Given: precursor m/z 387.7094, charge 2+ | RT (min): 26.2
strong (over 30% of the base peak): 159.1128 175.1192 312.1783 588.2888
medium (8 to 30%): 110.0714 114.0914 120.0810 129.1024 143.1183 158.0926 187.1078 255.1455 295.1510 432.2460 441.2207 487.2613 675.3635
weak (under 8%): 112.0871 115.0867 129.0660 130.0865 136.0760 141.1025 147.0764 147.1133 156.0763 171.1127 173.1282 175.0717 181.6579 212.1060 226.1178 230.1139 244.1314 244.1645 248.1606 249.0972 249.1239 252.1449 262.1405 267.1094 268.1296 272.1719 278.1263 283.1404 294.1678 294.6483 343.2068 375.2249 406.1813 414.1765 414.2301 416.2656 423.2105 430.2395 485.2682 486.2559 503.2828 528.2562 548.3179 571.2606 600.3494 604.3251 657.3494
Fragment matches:
112.09,immonium R-NH3
147.08,a2
158.09,y1-NH3
175.07,b2
175.12,y1
244.13,y5²⁺
255.15,y2-NH3
272.17,y2
343.21,y3
430.24,y4
487.26,y5
600.35,y6
Peptide call: SSLGSAPR - 0.99
Modified residues: none
Molecular formula: C31H55N11O12
Monoisotopic mass: 773.4032 Da
Cleavages seen: 6 of 7
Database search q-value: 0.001
Protein match: Polyketide synthetase MbtD (Polyketide synthase) (mbtD, P71719)
Protein's organism: Mycobacterium tuberculosis
Precursor neutral mass: 773.404 Da

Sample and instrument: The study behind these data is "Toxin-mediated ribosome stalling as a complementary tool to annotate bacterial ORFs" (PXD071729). Organism(s): Mycobacterium tuberculosis H37Rv. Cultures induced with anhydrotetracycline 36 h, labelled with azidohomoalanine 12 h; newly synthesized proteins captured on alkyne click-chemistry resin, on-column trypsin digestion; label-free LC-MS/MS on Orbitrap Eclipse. The sample was digested using trypsin. Instrument of acquisition: Orbitrap Eclipse.